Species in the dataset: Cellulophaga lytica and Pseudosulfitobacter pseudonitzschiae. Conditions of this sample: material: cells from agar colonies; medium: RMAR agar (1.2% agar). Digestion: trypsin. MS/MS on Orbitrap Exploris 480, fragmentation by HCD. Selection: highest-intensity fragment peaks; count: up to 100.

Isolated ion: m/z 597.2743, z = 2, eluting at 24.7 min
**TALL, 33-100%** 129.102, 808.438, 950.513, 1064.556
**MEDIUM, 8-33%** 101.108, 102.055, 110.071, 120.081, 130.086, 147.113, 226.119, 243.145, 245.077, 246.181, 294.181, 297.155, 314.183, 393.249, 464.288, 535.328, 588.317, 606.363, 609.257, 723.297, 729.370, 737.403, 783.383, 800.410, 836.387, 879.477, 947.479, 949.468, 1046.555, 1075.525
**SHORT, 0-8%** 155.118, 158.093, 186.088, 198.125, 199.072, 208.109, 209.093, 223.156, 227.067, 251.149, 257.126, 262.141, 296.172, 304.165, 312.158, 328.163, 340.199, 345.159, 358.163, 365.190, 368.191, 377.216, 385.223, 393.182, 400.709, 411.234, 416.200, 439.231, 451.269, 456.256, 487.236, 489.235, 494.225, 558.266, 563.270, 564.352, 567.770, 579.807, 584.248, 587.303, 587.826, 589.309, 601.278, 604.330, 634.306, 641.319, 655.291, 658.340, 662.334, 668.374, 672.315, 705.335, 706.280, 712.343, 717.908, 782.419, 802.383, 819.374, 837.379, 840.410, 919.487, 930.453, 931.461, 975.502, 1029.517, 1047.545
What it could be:
1. EDILNDTMDK (very strong)
Explained intensity: 29%
Cleavages seen: 8 of 9
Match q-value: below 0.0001
From protein: Uncharacterized protein (Celly_2764, F0RB04)
Position in protein: 144-153
Taxon: Cellulophaga lytica
Measured neutral mass: 1192.534 Da
Residues the ladder does not order: E1-D2
Fragment ions: y1-H2O+ 129.102 | y1+ 147.113 | y6+ 723.297 | y7+ 836.387 | y1-NH3+ 130.086 | b2+ 245.077 | a1+ 102.055 | imm K 101.108 | y5+ 609.257 | y8+ 949.468 | y4+ 494.225 | b2-H2O+ 227.067 | y2+ 262.141 | b3+ 358.163 | y6-NH3+ 706.280 | y8-H2O+ 931.461 | y3+ 393.182
Another precursor seems to contribute: KNAAAMAAAFVK, 2+, precursor 596.83. Ions: b2+ 243.145 | y2+ 246.181 | b3+ 314.183 | b4+ 385.223 | y3+ 393.249 | b5+ 456.256 | y4+ 464.288 | y5+ 535.328 | y6+ 606.363 | b7+ 658.340 | b8+ 729.370 | y7+ 737.403 | b9+ 800.410 | y8+ 808.438 | y9+ 879.477 | b10+ 947.479 | y10+ 950.513 | b11+ 1046.555 | y11+ 1064.556